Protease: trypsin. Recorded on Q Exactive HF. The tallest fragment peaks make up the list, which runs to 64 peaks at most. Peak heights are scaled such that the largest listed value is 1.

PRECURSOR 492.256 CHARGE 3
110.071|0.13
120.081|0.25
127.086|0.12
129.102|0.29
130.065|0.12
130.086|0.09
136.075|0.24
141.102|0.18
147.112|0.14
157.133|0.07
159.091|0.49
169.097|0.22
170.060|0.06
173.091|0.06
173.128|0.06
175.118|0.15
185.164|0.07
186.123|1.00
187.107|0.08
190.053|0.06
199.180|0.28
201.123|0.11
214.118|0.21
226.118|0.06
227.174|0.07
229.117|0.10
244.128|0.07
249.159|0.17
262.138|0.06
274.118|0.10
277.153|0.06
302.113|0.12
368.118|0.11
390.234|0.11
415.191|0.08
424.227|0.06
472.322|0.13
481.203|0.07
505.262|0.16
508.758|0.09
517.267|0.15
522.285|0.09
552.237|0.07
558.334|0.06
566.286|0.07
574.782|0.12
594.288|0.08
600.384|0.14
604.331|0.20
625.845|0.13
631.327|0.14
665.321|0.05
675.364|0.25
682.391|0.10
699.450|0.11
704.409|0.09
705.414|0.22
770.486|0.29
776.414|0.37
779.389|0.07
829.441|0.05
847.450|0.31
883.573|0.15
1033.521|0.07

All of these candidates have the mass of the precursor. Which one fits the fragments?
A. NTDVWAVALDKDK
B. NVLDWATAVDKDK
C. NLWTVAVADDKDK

NVLDWATAVDKDK, candidate B. Totals of matched b and y ions: 4 for A, 14 for B and 4 for C.

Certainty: 0.99
Assignments: y1-H2O 129.102, y1-NH3 130.086, y1 147.112, imm. W 159.091, internal AT 173.091, a2 186.123, y3-NH3²⁺ 187.107, internal LD-CO 201.123, b2 214.118, internal LD 229.117, y2-H2O 244.128, y2 262.138, internal DW-CO 274.118, internal DW 302.113, y3 390.234, y8²⁺ 424.227, y4 505.262, y9-NH3²⁺ 508.758, y9²⁺ 517.267, y10²⁺ 574.782, y5 604.331, y11²⁺ 631.327, y6 675.364, y7 776.414, y8-H2O 829.441, y8 847.450, y9 1033.521
Another precursor seems to contribute: IIDDHLAVQAIIR, charge 3, m/z 492.96; its peaks: y1 175.118, b2 227.174, y4 472.322, b5 594.288, y5 600.384, y6 699.450, y7 770.486, y8 883.573